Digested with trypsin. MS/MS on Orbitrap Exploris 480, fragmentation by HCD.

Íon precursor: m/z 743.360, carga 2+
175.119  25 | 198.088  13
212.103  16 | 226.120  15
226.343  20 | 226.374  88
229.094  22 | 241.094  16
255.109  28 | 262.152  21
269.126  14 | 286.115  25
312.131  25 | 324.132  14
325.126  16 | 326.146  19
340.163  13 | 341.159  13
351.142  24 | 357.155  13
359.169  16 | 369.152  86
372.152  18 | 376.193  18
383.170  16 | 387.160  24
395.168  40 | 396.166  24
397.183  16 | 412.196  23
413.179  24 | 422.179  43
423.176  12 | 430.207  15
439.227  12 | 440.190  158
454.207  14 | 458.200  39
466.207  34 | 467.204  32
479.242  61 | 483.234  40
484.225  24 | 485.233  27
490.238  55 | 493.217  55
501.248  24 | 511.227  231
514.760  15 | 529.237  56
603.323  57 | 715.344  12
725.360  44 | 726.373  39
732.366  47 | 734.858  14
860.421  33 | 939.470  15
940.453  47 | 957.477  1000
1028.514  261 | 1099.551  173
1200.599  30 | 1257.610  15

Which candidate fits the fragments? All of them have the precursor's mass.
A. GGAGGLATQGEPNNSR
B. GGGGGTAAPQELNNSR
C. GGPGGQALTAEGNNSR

GGGGGTAAPQELNNSR, listed as B. Per candidate, the matched b and y ions number 4 for A, 19 for B and 9 for C.

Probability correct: 99%
Interpreted peaks: 957.477 is y8; 1028.514 is y9; 511.227 is b8-H2O; 1099.551 is y10; 440.190 is b7-H2O; 369.152 is b6-H2O; 479.242 is y8++; 603.323 is y5; 529.237 is b8; 490.238 is y4; 732.366 is y6; 940.453 is y8-NH3; 458.200 is b7; 860.421 is y7; 1200.599 is y11; 485.233 is internal QELN; 175.119 is y1; 286.115 is b5; 387.160 is b6; 229.094 is b4; 262.152 is y2; 376.193 is y3; 359.169 is y3-NH3; 226.120 is internal PQ; 939.470 is y8-H2O; 430.207 is a7; 1257.610 is y12; 514.760 is y9++; 715.344 is y6-NH3